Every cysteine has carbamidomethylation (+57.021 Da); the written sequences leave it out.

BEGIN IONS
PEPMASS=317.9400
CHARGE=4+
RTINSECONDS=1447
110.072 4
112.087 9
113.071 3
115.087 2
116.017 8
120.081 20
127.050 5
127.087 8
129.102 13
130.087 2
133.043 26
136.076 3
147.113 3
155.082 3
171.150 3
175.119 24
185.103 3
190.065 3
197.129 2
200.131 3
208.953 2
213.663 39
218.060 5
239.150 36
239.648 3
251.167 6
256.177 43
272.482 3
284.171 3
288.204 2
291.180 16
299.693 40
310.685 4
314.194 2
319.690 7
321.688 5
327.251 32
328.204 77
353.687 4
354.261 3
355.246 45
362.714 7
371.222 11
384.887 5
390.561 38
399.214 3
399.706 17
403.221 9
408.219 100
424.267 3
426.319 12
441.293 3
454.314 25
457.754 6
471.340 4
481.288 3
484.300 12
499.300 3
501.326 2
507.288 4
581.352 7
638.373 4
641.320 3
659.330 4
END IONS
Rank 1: VRVVCGPGLRR, probability 0.99
PTMs: only the fixed ones
Formula: C53H97N21O13S
Calculated monoisotopic mass: 1267.7295 Da
Share of listed intensity explained: 79%
Bond coverage: 8 of 10
Source protein: Exosome complex component RRP40 (EXOSC3, Q9NQT5)
Species: Homo sapiens
Residues whose order the peaks leave open: G8-R10
Fragment assignments: 175.119: y1, 501.326: y4, 251.167: y4(2+), 299.693: y5(2+), 200.131: y5(3+), 328.204: y6(2+), 408.219: y7(2+), 272.482: y7(3+), 457.754: y8(2+), 507.288: y9(2+), 390.561: y10(3+), 256.177: b2, 355.246: b3, 454.314: b4, 314.194: y2-NH3, 484.300: y4-NH3, 581.352: y5-NH3, 291.180: y5-NH3(2+), 638.373: y6-NH3, 319.690: y6-NH3(2+), 399.706: y7-NH3(2+), 239.150: b2-NH3, 120.081: b2-NH3(2+), 327.251: a3, 426.319: a4, 127.087: int GP-CO, 155.082: int GP, 190.065: int CG-CO, 218.060: int CG, 424.267: int PGLR, 112.087: immonium R-NH3, 133.043: immonium C(cam)

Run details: The biological source of the sample is Homo sapiens. The peptides result from digestion with trypsin. The technique used to fragment the peptides was HCD.